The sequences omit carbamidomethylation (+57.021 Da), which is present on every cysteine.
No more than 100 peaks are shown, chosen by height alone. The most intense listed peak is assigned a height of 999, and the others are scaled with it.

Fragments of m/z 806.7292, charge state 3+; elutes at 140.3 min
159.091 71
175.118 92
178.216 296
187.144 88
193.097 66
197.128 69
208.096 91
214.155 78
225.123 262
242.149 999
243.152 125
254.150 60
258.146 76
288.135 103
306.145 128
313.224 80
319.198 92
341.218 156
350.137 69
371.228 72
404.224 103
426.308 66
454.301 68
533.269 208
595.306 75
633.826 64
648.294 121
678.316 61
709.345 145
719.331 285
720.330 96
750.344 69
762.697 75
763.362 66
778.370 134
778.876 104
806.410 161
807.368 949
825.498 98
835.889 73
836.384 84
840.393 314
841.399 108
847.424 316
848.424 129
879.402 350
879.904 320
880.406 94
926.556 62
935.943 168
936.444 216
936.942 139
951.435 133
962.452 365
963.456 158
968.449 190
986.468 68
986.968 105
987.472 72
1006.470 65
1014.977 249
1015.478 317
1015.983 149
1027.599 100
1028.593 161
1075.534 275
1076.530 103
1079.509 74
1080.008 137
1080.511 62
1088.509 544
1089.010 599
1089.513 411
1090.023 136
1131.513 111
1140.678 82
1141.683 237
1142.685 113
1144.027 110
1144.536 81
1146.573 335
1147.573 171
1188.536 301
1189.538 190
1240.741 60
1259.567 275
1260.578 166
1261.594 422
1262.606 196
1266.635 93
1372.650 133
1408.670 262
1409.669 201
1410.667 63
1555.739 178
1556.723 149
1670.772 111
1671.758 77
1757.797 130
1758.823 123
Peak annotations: 319.198 -> y3 +TAK; 595.306 -> y5 +FE; 709.345 -> y6 +N; 840.393 -> y7 +M; 968.449 -> y8 +Q; 1131.513 -> y9 +Y; 1188.536 -> y10 +G; 1259.567 -> y11 +A; 1372.650 -> y12 +L; 242.149 -> b3 +GAL; 341.218 -> b4 +V; 454.301 -> b5 +L; 951.435 -> y8-NH3; 678.316 -> y12-NH3 2+; 1080.008 -> y19-H2O 2+; 214.155 -> a3; 313.224 -> a4; 426.308 -> a5; 350.137 -> GYE internal; 159.091 -> immonium W; 243.152 -> b3 iso1; 841.399 -> y7 iso1; 1080.511 -> y19-H2O 2+ iso1; 1189.538 -> y10 iso1; 1260.578 -> y11 iso1
Assignment: GALVLGYEGWLAGYQMNFETAK (99%)
Elemental formula: C112H164N26O32S | Precursor error: -2.8 ppm | Matched intensity: 24% | Bonds covered: 12 of 21 | Protein match: Non-selective voltage-gated ion channel VDAC1 (VDAC1, P21796) | Position in protein: 140-161
Looks chimeric with: IQFGTLSDFFDALDKADETQR/3 at m/z 806.39, with 175.118 -> y1; 404.224 -> y3; 533.269 -> y4; 648.294 -> y5; 719.331 -> y6; 847.424 -> y7; 962.452 -> y8; 1075.534 -> y9; 1146.573 -> y10; 1261.594 -> y11; 1408.670 -> y12; 1555.739 -> y13; 1670.772 -> y14; 1757.797 -> y15

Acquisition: The sample under study is from Homo sapiens. Sample conditions: material: retinal pigment epithelium, organelle-enriched fraction; clinical group: no AMD (Minnesota Grading System stage 1). The proteins were cleaved with trypsin. Analysis was carried out on Orbitrap Fusion Lumos.